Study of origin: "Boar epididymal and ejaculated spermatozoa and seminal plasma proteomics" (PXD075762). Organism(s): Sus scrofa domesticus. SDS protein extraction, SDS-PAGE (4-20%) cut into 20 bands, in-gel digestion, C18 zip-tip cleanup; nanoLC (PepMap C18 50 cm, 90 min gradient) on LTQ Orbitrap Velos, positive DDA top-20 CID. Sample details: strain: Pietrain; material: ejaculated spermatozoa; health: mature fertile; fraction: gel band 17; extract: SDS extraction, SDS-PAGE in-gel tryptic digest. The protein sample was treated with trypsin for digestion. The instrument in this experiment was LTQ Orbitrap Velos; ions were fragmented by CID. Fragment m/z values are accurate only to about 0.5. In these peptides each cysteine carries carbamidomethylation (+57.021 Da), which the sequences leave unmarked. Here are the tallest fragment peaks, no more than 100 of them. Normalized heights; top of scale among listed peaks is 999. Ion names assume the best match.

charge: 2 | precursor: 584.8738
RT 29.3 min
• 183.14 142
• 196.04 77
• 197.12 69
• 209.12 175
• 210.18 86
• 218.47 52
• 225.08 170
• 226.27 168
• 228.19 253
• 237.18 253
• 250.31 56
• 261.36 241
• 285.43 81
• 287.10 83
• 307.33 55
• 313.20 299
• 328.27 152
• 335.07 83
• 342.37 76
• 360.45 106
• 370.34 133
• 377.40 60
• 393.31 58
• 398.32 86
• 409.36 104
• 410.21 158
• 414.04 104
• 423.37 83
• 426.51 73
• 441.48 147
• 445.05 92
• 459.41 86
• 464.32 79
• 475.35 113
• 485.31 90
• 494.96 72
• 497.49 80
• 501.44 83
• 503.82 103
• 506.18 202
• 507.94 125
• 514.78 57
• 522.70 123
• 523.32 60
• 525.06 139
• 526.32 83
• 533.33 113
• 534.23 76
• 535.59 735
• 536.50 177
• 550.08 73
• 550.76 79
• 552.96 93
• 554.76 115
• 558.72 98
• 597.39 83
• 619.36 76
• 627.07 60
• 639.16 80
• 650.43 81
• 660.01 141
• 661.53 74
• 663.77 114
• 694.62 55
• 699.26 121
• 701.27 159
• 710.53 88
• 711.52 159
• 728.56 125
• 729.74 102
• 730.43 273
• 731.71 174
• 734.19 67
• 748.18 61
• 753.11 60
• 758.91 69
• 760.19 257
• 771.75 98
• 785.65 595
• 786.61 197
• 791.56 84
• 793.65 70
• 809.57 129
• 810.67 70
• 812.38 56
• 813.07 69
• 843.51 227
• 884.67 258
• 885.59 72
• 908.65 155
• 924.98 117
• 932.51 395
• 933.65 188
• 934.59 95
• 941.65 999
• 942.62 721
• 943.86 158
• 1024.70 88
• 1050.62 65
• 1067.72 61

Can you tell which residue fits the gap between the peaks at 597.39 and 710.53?
That is a gap of 113.14, so it matches leucine or isoleucine (L/I) (residue mass 113.08).

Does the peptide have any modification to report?
No modification to report.

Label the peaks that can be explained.
261.36 is y2 +NK, 360.45 is y3 +V, 459.41 is y4 +V, 728.56 is y7 +GVI, 785.65 is y8 +G, 393.31 is y8^2+, 884.67 is y9 +V, 941.65 is y10 +G, 535.59 is y11^2+ +K, 228.19 is b2 +VK, 285.43 is b3 +G, 441.48 is b5 +VG, 597.39 is b7 +GV, 710.53 is b8 +I, 809.57 is b9 +V, 908.65 is b10 +V, 342.37 is y3-H2O, 423.37 is b5-H2O, 791.56 is b9-H2O, 786.61 is y8 isotope, 810.67 is b9 isotope, 885.59 is y9 isotope, 942.62 is y10 isotope

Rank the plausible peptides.
VKGVGGVIVVNK - 0.99

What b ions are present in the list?
b2, b3, b5, b7, b8, b9 and b10.

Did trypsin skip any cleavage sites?
Cleavage did not occur after K2; the total is 1.

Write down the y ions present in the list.
y2, y3, y4, y7, y8, y9, y10 and y11.

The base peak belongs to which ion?
m/z 941.65, ion y10, the last 10 residues (GVGGVIVVNK), charge 1+.